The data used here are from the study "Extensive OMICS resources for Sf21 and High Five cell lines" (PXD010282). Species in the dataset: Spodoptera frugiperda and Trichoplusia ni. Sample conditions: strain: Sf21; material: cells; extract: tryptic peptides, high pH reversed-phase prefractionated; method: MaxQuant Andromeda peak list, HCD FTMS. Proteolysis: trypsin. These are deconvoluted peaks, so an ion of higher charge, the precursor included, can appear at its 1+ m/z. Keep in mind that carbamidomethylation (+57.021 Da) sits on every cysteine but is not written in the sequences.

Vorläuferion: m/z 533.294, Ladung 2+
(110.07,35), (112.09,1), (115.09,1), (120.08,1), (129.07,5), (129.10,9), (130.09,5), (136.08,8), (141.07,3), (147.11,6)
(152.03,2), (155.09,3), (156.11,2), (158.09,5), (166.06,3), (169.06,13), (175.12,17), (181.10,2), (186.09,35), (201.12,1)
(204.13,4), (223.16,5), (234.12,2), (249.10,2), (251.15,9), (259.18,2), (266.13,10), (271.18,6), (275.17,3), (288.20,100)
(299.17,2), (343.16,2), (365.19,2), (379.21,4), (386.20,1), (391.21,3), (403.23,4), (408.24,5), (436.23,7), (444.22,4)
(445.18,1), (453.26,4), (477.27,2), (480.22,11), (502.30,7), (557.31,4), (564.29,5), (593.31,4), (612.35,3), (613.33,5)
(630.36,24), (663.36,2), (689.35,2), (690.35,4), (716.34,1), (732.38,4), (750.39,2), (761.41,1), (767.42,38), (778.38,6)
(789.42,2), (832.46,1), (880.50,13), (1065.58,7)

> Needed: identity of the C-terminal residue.
R (arginine).

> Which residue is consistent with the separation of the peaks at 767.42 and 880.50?
They sit 113.08 apart, and that matches leucine or isoleucine (L/I) (residue mass 113.08).

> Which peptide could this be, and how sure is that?
1. GQLHQVDLR	high, 99%

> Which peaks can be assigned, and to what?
[(175.12, "y1"), (288.20, "y2"), (403.23, "y3"), (502.30, "y4"), (630.36, "y5"), (767.42, "y6"), (880.50, "y7"), (186.09, "b2"), (299.17, "b3"), (436.23, "b4"), (564.29, "b5"), (663.36, "b6"), (778.38, "b7"), (386.20, "y3-NH3"), (612.35, "y5-H2O"), (613.33, "y5-NH3"), (750.39, "y6-NH3"), (169.06, "b2-NH3"), (158.09, "a2"), (271.18, "a3"), (408.24, "a4"), (1065.58, "prec"), (223.16, "internal LH-CO"), (251.15, "internal LH"), (266.13, "internal HQ"), (343.16, "internal QVD"), (365.19, "internal HQV"), (379.21, "internal QLH"), (480.22, "internal HQVD"), (110.07, "Imm-H"), (112.09, "Imm-R-NH3")]